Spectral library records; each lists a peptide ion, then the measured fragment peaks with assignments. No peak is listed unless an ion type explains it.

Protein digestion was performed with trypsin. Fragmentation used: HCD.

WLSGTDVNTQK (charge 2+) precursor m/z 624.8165
(130.0866 166) <y1-NH3>
(147.1127 403) <y1>
(159.0916 581) <Imm-W>
(201.1242 129) <LS internal>
(272.1761 1000) <a2>
(300.1718 127) <b2>
(376.2209 143) <y3>
(490.2637 165) <y4>
(589.3257 219) <y5>
(704.3708 99) <y6>
(805.3942 125) <y7>
(862.4160 195) <y8>
(949.4645 822) <y9>
(1062.5459 203) <y10>
Probability correct: 0.99

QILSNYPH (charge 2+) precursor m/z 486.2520
(110.0715 236) <Imm-H>
(136.0760 409) <Imm-Y>
(156.0769 409) <y1>
(173.1291 90) <LS-CO internal>
(183.1130 47) <LS-H2O internal>
(201.1245 103) <LS internal>
(214.1553 486) <a2>
(224.1403 121) <b2-H2O>
(225.1234 51) <b2-NH3>
(235.1196 317) <y2-H2O>
(242.1502 101) <b2>
(253.1299 1000) <y2>
(297.1551 35) <LSN-H2O internal>
(315.1677 37) <LSN internal>
(416.1924 64) <y3>
(477.2490 182) <precursor-H2O(2+)>
(530.2383 53) <y4>
(538.2984 130) <b5-H2O>
(599.2567 42) <y5-H2O>
(617.2684 317) <y5>
(701.3625 118) <b6-H2O>
(730.3547 193) <y6>
Probability correct: 0.99

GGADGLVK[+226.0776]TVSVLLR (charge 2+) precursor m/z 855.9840
(171.1139 67) <GL internal>
(175.1190 168) <y1>
(286.1410 62) <DGL internal>
(288.2042 99) <y2>
(401.2870 246) <y3>
(443.2275 148) <a6>
(453.2107 87) <b6-H2O>
(471.2182 145) <b6>
(500.3615 124) <y4>
(571.3393 103) <y8(2+)>
(587.3926 302) <y5>
(620.8762 169) <y9(2+)>
(686.4575 248) <y6>
(787.5043 796) <y7>
(924.4434 64) <b8>
(1123.6688 89) <y8-H2O>
(1141.6797 1000) <y8>
(1240.7499 589) <y9>
(1410.8351 75) <y11>
Probability correct: 0.90

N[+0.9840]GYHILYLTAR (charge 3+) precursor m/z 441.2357
(145.0611 71) <a2>
(158.0926 91) <y1-NH3>
(175.1191 464) <y1>
(229.1297 110) <y2-NH3>
(246.1559 151) <y2>
(303.1779 122) <y5-H2O(2+)>
(347.2044 1000) <y3>
(358.1511 163) <GYH internal>
(445.1834 206) <a4>
(460.2880 623) <y4>
(473.1790 476) <b4>
(493.7971 86) <y8(2+)>
(558.2696 86) <a5>
(586.2658 521) <b5>
(623.3500 529) <y5>
(681.3437 109) <b6-H2O>
(699.3492 416) <b6>
(736.4341 222) <y6>
(849.5235 101) <y7>
(862.4113 167) <b7>
Probability correct: 0.98